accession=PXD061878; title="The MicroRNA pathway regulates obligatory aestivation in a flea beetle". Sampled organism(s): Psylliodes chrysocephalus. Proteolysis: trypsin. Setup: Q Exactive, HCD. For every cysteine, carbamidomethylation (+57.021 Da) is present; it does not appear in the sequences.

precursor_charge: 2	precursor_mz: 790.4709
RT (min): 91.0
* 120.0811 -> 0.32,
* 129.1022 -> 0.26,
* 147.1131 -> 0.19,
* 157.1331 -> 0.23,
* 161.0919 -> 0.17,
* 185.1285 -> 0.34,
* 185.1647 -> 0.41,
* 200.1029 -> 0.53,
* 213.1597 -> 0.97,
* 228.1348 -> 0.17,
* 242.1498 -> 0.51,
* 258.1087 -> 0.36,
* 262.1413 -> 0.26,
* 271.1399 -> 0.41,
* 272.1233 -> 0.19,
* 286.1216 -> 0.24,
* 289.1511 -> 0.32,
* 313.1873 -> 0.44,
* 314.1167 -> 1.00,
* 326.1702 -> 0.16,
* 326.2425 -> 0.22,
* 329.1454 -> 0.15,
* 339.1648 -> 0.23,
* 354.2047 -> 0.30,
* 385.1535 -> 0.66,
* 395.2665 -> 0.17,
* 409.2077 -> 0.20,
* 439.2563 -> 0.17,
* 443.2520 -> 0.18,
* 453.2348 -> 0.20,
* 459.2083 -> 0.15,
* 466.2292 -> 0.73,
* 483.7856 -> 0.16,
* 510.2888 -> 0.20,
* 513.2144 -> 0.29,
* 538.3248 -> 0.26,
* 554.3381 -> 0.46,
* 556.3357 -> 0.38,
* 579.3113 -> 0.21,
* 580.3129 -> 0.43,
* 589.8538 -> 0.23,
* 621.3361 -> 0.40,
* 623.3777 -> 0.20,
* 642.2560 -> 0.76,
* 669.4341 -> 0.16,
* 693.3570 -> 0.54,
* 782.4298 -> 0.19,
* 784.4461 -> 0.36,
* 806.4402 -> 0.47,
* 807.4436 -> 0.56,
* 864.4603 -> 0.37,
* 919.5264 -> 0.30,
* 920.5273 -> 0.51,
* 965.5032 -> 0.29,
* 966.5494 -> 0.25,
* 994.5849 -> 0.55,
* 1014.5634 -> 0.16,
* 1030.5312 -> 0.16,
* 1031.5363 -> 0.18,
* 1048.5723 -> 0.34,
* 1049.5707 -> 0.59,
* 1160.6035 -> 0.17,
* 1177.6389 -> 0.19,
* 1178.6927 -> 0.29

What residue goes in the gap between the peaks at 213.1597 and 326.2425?
The match is leucine or isoleucine (L/I): gap 113.0828, residue mass 113.0841.

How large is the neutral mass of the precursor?
1578.927 Da. Working: subtract the proton mass 1.00728 from the m/z, then multiply by 2.

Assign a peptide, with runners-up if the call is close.
VLITEIDPIIALQAA
How sure: very strong, 99%

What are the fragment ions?
  161.09 y2
  289.15 y3
  213.16 b2
  326.24 b3
  556.34 b5
  784.45 b7
  994.58 b9
  1178.69 b11
  271.14 y3-H2O
  272.12 y3-NH3
  538.32 b5-H2O
  185.16 a2

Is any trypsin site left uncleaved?
Count: 0.

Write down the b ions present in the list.
b2, b3, b5, b7, b9 and b11.

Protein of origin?
Adenosylhomocysteinase (PSYICH_LOCUS6316, A0A9P0CPD8), residues 241 to 255.